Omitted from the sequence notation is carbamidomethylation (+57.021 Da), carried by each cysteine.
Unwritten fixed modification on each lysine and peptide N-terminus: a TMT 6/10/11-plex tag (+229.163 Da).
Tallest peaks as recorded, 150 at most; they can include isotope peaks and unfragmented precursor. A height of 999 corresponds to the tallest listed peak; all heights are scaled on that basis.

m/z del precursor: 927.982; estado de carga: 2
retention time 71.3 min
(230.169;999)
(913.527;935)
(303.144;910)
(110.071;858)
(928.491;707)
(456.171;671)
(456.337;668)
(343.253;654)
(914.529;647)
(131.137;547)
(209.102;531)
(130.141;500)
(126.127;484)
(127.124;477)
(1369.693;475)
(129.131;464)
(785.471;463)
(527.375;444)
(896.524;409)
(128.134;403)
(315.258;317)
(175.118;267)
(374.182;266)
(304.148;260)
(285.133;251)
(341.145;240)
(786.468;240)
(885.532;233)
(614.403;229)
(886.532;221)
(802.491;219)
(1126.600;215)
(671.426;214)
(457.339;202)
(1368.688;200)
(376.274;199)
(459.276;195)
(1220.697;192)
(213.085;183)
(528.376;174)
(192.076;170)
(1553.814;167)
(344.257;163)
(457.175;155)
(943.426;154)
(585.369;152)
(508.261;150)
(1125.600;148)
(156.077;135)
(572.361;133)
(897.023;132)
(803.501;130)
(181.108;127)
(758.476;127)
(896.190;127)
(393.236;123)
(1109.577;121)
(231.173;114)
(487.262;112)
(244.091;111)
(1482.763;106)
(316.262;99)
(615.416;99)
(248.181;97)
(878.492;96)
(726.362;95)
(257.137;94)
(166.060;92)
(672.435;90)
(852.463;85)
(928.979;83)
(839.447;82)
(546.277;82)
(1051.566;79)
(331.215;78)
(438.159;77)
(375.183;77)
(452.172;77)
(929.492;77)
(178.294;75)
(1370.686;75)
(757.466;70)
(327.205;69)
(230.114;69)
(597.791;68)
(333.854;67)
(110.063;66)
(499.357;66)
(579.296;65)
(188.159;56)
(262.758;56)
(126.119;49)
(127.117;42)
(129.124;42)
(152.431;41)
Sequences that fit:
#1 LLASGNQPDQDIAHF [very high, 99%]
Formula: C79[13C]4H128N21[15N]O26
Calculated mass: 1853.9475 Da
Bond coverage: 11 of 14
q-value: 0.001
From protein: Microtubule-actin cross-linking factor 1, isoforms 1/2/3/4 (Macf1, Q9QXZ0)
Position in protein: 4205-4219
Organism: Mus musculus
Peak annotations: immonium H = 110.07, tag reporter = 126.12, tag reporter = 126.13, tag reporter = 127.12, tag reporter = 128.13, tag reporter = 129.13, tag reporter = 130.14, tag reporter = 131.14, int AH-CO = 181.11, int AH = 209.10, int PD = 213.09, whole tag = 230.17, whole tag M+1 = 231.17, int DQ = 244.09, y2-H2O = 285.13, y2 = 303.14, y2 M+1 = 304.15, a1 = 315.26, a1 M+1 = 316.26, int QPD = 341.15, b1 = 343.25, b1 M+1 = 344.26, y3 = 374.18, y3 M+1 = 375.18, int PDQD = 456.17, b2 = 456.34, int PDQD M+1 = 457.18, b2 M+1 = 457.34, y4 = 487.26, b3 = 527.38, b3 M+1 = 528.38, b4 = 614.40, b5 = 671.43, b5 M+1 = 672.44, b6 = 785.47, b6 M+1 = 786.47, a7 = 885.53, a7 M+1 = 886.53, b7 = 913.53, b7 M+1 = 914.53, b9 = 1125.60, b11 = 1368.69

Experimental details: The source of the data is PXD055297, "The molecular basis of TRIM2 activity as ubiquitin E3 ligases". Organisms in this study: Homo sapiens and Mus musculus. Experimental condition: method: TMT isobaric labelling, high pH reversed-phase fractionation, nanoLC-MS/MS DDA; fraction: fraction 11. The peptides result from digestion with trypsin. Peptides were fragmented with HCD.